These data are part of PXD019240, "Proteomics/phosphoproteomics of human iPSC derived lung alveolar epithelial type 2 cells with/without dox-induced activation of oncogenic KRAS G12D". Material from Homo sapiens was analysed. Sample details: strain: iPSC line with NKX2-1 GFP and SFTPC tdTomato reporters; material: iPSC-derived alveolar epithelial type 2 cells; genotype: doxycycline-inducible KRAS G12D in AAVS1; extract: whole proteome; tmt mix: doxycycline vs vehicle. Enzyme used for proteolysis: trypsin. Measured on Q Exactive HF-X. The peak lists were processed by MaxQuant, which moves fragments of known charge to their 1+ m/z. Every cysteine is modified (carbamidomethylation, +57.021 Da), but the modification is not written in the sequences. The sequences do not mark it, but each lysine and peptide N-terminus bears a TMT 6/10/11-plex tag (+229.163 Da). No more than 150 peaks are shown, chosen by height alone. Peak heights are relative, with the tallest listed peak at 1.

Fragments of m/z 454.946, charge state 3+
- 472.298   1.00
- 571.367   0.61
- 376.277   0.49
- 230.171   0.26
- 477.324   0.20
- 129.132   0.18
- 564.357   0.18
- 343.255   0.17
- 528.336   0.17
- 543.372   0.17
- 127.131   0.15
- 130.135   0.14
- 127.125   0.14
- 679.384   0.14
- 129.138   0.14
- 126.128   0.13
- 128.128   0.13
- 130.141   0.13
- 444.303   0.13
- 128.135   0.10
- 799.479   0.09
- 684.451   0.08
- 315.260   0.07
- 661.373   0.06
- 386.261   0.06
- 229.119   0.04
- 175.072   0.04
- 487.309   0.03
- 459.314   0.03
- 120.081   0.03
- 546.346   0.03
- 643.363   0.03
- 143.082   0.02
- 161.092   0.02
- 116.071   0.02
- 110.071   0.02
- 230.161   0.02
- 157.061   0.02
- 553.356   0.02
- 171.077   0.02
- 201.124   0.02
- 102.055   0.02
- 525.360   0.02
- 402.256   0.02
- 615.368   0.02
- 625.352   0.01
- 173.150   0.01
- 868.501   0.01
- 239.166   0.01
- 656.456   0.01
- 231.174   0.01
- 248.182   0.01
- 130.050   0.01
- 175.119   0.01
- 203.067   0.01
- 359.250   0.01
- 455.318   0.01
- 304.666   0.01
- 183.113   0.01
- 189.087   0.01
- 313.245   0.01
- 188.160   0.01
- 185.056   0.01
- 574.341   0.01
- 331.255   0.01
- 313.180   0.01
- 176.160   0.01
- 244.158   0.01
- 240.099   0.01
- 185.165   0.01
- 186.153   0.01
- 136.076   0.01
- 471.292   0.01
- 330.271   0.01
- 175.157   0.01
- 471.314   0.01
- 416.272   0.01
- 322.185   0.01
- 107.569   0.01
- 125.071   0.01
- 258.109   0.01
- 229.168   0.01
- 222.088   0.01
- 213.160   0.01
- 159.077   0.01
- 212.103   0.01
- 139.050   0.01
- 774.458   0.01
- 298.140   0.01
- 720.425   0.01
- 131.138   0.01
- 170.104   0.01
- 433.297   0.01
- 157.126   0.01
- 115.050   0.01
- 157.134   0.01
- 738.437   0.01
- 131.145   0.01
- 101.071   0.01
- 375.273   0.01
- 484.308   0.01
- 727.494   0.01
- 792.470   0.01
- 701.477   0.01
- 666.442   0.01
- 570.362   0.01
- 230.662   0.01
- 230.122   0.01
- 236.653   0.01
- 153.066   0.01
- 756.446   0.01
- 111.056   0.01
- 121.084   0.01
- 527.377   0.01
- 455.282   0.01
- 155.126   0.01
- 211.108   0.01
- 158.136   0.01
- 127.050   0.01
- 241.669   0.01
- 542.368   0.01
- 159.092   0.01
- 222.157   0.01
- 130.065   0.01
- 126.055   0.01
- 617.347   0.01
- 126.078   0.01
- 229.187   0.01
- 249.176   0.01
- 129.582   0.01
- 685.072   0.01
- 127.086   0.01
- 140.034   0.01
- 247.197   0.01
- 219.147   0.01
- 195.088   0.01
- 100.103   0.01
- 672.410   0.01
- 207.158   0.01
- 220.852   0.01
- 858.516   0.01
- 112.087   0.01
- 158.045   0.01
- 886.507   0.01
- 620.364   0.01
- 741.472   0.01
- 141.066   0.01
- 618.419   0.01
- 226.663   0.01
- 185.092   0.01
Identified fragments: 376.277 -> y1 +K; 477.324 -> y2 +T; 239.166 -> y2^2+; 564.357 -> y3 +S; 679.384 -> y4 +D; 792.470 -> y5 +L; 343.255 -> b1 +L; 472.298 -> b2 +E; 571.367 -> b3 +V; 684.451 -> b4 +L; 799.479 -> b5 +D; 886.507 -> b6 +S; 359.250 -> y1-NH3; 459.314 -> y2-H2O; 230.161 -> y2-H2O^2+; 546.346 -> y3-H2O; 661.373 -> y4-H2O; 774.458 -> y5-H2O; 553.356 -> b3-H2O; 666.442 -> b4-H2O; 868.501 -> b6-H2O; 315.260 -> a1; 444.303 -> a2; 543.372 -> a3; 656.456 -> a4; 858.516 -> a6; 161.092 -> internal ST-CO; 171.077 -> internal ST-H2O; 175.072 -> internal DS-CO; 185.056 -> internal DS-H2O; 185.165 -> internal VL-CO; 189.087 -> internal ST; 201.124 -> internal EV-CO; 203.067 -> internal DS; 211.108 -> internal EV-H2O; 213.160 -> internal VL; 229.119 -> internal EV; 102.055 -> Imm-E; 230.171 -> intact tag; 126.128 -> tag reporter; 127.125 -> tag reporter; 127.131 -> tag reporter; 128.128 -> tag reporter; 128.135 -> tag reporter; 129.132 -> tag reporter; 129.138 -> tag reporter; 130.135 -> tag reporter; 130.141 -> tag reporter; 131.138 -> tag reporter; 131.145 -> tag reporter; 230.122 -> internal EV 13C; 230.662 -> y2-H2O^2+ 13C; 231.174 -> intact tag 13C
Rank 1: LEVLDSTK
Certainty: high
PTMs: only the fixed ones; Monoisotopic mass: 1361.8172 Da; Intensity explained: 86%; Backbone bonds with an ion: 7 of 7; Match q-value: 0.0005; Order not fixed by the main ion series: none